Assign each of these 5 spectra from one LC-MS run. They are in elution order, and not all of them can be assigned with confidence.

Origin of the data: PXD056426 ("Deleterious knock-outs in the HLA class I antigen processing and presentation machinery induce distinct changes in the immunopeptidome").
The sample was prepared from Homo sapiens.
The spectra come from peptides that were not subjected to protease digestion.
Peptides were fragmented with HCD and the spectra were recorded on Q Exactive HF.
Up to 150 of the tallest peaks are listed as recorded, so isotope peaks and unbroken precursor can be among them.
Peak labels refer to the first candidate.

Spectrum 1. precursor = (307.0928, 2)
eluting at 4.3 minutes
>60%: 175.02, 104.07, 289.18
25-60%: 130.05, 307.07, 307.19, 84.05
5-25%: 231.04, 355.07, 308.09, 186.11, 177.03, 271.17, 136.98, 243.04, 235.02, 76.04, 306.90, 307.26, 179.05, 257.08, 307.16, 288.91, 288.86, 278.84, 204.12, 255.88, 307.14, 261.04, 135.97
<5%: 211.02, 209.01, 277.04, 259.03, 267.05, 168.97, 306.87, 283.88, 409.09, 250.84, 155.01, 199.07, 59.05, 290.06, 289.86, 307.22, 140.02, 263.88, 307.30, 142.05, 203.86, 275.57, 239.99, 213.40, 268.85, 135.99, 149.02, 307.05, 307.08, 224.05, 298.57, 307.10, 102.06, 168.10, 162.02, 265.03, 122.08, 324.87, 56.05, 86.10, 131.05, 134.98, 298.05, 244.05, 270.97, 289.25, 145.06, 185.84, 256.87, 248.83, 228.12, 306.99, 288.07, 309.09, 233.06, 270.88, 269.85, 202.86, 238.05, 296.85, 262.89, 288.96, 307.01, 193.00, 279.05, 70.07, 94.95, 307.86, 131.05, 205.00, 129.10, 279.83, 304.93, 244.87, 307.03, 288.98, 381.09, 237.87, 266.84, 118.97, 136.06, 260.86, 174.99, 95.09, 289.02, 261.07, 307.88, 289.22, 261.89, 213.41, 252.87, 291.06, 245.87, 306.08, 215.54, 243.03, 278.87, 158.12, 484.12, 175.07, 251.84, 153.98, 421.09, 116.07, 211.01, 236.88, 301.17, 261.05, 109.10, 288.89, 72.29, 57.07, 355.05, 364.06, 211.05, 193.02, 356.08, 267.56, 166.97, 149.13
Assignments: no ion series assigned
Hits: unidentified

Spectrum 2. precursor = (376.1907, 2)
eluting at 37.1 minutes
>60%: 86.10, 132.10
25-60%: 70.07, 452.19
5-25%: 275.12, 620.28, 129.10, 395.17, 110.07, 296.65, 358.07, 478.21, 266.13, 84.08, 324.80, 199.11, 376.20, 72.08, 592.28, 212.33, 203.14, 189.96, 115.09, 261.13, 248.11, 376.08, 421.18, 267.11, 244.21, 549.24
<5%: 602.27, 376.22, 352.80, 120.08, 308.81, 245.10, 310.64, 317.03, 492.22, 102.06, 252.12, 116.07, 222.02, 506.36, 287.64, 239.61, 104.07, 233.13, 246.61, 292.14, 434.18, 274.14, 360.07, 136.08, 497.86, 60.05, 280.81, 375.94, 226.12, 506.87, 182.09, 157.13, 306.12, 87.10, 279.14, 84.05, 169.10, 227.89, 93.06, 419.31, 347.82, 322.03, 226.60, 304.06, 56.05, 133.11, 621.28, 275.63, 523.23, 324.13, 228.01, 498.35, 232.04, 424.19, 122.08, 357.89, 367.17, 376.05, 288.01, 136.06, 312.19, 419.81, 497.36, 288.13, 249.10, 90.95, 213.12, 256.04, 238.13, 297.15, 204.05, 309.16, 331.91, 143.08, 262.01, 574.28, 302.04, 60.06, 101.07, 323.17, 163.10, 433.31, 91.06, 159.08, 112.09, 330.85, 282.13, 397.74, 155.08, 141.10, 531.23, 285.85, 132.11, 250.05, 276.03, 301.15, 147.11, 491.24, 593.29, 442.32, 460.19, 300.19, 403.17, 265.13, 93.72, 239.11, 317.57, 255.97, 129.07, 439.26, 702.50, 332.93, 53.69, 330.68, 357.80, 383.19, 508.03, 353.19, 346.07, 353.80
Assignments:
- y1, 132.10
- y2, 203.14
- y3, 300.19
- b2, 129.07
- b3, 266.13
- b4, 395.17
- b5, 452.19
- b5^2+, 226.60
- b6, 549.24
- b6^2+, 275.12
- b7, 620.28
- b7^2+, 310.64
- b3-18, 248.11
- b5-18, 434.18
- b6-18, 531.23
- b7-18, 602.27
- a2, 101.07
- a3, 238.13
- a4, 367.17
- a5, 424.19
- a7, 592.28
- int. PA-28, 141.10
- int. GP, 155.08
- int. PA, 169.10
- int. GPA, 226.12
- int. HE-28, 239.11
- int. HE-18, 249.10
- int. HE, 267.11
- int. HEG-18, 306.12
- int. HEG, 324.13
- int. HEGP, 421.18
- imm P, 70.07
- imm E-18, 84.05
- imm L/I, 86.10
- imm E, 102.06
- imm H, 110.07
- imm L/I iso1, 87.10
- y1 iso1, 133.11
- b6^2+ iso1, 275.63
- a7 iso1, 593.29
- b7 iso1, 621.28
Hits:
#1 GAHEGPAL	80%
#2 other	20%

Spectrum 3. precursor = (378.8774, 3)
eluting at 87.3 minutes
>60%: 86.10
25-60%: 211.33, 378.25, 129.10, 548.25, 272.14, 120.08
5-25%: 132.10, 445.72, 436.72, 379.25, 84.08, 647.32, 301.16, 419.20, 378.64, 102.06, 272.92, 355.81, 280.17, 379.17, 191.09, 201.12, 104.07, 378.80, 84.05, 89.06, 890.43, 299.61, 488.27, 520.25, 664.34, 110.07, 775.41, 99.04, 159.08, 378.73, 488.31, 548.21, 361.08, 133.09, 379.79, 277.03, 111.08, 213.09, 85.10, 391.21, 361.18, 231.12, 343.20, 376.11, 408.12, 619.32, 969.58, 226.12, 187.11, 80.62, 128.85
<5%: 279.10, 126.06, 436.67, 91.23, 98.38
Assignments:
- y1, 132.10
- y4, 488.31
- b2, 272.14
- b3, 419.20
- b4, 548.25
- b5, 647.32
- b6, 775.41
- b7, 890.43
- b7^2+, 445.72
- b7-18^2+, 436.72
- a3, 391.21
- a4, 520.25
- a5, 619.32
- int. VKD, 343.20
- imm E-18, 84.05
- imm K-17, 84.08
- imm L/I, 86.10
- imm E, 102.06
- imm F, 120.08
Hits:
#1 RDFEVKDLL	95%
Molecular formula: C51H83N13O16 | Calculated monoisotopic mass: 1133.6081 Da | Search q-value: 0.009

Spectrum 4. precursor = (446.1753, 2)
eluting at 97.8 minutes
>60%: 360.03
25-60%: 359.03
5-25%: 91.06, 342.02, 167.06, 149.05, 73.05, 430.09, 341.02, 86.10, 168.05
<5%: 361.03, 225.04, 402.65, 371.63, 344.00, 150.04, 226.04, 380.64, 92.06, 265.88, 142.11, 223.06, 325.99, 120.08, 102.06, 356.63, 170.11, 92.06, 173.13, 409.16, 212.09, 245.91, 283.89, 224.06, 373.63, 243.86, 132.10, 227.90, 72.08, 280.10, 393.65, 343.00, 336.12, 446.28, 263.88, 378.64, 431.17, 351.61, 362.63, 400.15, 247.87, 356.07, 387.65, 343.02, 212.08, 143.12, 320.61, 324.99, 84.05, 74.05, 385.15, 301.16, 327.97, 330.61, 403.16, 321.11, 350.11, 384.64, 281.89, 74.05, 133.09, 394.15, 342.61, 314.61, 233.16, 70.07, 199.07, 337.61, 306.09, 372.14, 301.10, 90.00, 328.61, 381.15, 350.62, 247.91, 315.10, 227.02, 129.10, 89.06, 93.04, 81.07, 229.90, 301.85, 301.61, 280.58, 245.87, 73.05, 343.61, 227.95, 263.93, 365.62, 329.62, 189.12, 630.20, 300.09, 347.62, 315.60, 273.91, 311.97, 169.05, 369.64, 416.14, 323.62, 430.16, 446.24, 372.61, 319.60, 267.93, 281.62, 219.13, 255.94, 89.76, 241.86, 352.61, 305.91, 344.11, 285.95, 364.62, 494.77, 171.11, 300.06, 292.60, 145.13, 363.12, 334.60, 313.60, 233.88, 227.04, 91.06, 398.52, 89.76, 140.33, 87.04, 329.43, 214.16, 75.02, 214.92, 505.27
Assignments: no ion series assigned
Hits: unassigned

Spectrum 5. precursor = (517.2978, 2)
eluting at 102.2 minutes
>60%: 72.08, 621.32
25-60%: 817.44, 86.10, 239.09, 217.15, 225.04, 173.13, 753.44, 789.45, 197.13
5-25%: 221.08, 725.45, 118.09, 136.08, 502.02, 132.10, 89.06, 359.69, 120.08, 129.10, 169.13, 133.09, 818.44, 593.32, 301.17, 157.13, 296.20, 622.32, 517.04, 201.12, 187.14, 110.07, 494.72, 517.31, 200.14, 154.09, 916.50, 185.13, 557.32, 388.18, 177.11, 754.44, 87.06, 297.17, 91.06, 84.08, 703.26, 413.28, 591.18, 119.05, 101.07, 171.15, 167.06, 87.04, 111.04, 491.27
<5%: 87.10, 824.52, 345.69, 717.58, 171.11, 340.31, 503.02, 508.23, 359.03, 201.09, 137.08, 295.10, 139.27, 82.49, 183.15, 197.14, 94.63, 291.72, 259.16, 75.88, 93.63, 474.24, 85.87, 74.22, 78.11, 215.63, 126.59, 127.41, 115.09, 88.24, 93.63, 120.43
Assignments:
- y1, 118.09
- y2, 217.15
- y4, 413.28
- b4, 508.23
- b5, 621.32
- b6^2+, 359.69
- b7, 817.44
- b8, 916.50
- b5-64, 557.32
- b7-64, 753.44
- a5, 593.32
- a7, 789.45
- int. PVV, 296.20
- imm V, 72.08
- imm L/I, 86.10
- imm F, 120.08
- imm L/I iso1, 87.10
- b5 iso1, 622.32
- b7-64 iso1, 754.44
- b7 iso1, 818.44
Hits:
#1 RM[Oxidation]FGIPVVV	80%
#2 other	20%